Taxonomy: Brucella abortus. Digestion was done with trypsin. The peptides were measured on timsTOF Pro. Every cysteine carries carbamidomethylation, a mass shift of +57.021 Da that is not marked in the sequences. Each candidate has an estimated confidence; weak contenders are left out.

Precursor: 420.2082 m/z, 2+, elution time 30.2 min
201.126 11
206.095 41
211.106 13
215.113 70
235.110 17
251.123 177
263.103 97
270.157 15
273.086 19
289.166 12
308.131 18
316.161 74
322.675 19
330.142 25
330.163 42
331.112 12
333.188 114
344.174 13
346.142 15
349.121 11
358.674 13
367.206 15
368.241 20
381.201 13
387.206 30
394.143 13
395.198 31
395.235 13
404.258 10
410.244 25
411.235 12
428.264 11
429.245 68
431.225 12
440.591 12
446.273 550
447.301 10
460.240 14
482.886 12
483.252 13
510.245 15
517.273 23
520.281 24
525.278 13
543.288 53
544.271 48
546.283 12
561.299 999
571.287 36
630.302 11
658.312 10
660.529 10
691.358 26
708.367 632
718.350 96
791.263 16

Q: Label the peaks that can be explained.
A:
mz,ion
333.188,y3
446.273,y4
561.299,y5
708.367,y6
394.143,b3
215.113,y2-17
316.161,y3-17
428.264,y4-18
429.245,y4-17
543.288,y5-18
544.271,y5-17
251.123,a2
235.110,int(FD-28)
263.103,int(FD)

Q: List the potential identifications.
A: MFDLTGR, probability 0.99

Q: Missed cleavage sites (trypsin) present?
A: None present.